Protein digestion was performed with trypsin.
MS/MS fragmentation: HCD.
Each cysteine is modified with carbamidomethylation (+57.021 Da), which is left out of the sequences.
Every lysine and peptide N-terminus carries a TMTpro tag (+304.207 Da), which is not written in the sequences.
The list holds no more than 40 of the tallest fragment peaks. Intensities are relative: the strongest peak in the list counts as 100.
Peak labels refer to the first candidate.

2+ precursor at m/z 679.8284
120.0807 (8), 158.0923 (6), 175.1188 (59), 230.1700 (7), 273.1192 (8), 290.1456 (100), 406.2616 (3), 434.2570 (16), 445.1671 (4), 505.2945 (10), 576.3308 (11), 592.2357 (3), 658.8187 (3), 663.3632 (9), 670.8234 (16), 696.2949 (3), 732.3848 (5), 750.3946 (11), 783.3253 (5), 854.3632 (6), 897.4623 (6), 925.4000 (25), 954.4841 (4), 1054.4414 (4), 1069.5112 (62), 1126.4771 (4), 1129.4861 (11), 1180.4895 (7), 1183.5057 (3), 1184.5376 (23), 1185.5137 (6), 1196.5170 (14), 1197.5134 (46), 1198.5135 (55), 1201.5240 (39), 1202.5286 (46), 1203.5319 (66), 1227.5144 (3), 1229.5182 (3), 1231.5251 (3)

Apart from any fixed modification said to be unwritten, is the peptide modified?
No, nothing to report.

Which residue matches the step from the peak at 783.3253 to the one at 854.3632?
Spacing 71.0379 -> alanine (A), residue mass 71.0371.

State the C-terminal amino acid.
Arginine, symbol R.

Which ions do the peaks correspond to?
y(1) (175.1188), y(2) (290.1456), y(6) (696.2949), y(7) (783.3253), y(8) (854.3632), y(9) (925.4000), b(1) (434.2570), b(2) (505.2945), b(3) (576.3308), b(4) (663.3632), b(5) (750.3946), b(6) (897.4623), b(7) (954.4841), b(8) (1069.5112), b(9) (1184.5376), y(1)-17 (158.0923), y(2)-17 (273.1192), y(4)-17 (445.1671), y(5)-17 (592.2357), b(5)-18 (732.3848), a(1) (406.2616), precursor-18^2+ (670.8234), imm. F (120.0807)

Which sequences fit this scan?
EAASSFGDDR
Confidence: firm, 99%

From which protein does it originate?
Propionyl-CoA carboxylase alpha chain, mitochondrial (Pcca, Q91ZA3), residues 244 to 253.

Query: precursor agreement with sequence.
Taking 679.8290 as the calculated m/z, the error equals -0.9 ppm.